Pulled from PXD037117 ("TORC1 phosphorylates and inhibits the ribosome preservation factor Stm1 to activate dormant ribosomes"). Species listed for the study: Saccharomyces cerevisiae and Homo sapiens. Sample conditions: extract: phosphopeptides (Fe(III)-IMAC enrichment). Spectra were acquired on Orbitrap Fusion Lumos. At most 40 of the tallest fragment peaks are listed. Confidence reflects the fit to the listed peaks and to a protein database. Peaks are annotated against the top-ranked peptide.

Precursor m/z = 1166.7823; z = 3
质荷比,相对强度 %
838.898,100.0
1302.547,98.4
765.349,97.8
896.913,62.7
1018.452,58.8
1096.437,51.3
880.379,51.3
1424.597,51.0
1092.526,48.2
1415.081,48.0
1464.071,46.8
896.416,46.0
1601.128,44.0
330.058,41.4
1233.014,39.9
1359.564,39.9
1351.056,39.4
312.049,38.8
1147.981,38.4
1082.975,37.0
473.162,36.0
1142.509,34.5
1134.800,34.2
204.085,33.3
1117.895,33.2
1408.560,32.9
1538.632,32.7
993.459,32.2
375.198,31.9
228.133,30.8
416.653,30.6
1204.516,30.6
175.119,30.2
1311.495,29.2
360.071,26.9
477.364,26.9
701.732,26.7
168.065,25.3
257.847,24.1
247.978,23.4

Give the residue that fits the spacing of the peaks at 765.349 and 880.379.
The observed gap, 115.030, agrees with the residue mass of aspartate (D), 115.027.

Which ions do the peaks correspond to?
175.119 y1 +R
375.198 y3 +AE
765.349 y6 +FQD
880.379 y7 +D
993.459 y8 +L
1092.526 y9 +V
838.898 y14^2
896.416 y15^2 +D
1018.452 y17^2 +DE
1082.975 y18^2 +E
1204.516 y20^2 +NE
1233.014 y21^2 +G
228.133 b2 +IN
473.162 int NNDE
896.913 y15^2 isotope

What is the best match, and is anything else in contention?
INNDENS[Phospho]S[Phospho]GNEEDEDGNRQEVLDFQDAER
Estimated confidence: very high

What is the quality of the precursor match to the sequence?
The deviation from the calculated m/z of 1166.7795 is +2.4 ppm.

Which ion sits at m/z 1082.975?
Peak m/z 1082.975 -> y18^2: the last 18 residues (EDEDGNRQEVLDFQDAER), charge 2+.

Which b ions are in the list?
b2.